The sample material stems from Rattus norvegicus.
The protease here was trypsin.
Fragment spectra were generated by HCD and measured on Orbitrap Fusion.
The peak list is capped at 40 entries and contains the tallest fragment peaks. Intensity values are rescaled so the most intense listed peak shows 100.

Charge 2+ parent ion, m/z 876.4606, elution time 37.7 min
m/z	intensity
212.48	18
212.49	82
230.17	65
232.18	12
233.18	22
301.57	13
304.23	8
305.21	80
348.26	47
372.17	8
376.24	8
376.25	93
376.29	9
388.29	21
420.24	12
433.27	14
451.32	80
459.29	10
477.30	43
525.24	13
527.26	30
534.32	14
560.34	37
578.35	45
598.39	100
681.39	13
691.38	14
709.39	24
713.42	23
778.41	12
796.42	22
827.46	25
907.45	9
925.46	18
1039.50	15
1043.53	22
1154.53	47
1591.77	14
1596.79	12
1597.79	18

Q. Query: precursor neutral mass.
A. 1750.907 Da. Working: subtract the proton mass 1.00728 from the m/z, then multiply by 2.

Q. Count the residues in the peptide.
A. It contains 10 residues.

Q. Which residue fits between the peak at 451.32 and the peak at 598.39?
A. They sit 147.07 apart, and that matches phenylalanine (F) (residue mass 147.07).

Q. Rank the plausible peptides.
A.
#1 [TMTpro]-ATTMSENDFK[TMTpro] 99%

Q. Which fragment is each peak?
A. [(305.21, "tag ion"), (348.26, "a1+"), (376.25, "b1+"), (451.32, "y1+"), (459.29, "b2-H2O+"), (477.30, "b2+"), (560.34, "b3-H2O+"), (578.35, "b3+"), (598.39, "y2+"), (681.39, "a4+"), (691.38, "b4-H2O+"), (709.39, "b4+"), (713.42, "y3+"), (778.41, "b5-H2O+"), (796.42, "b5+"), (827.46, "y4+"), (907.45, "b6-H2O+"), (925.46, "b6+"), (1039.50, "b7+"), (1043.53, "y6+"), (1154.53, "b8+")]

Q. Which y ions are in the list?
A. y1, y2, y3, y4 and y6.

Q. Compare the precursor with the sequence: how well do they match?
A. Error in ppm: +0.6 (calculated m/z 876.4601).

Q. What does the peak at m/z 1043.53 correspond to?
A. m/z 1043.53 is labelled y6+, which refers to the last 6 residues (SENDFK), charge 1+.

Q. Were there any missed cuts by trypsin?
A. Count: 0.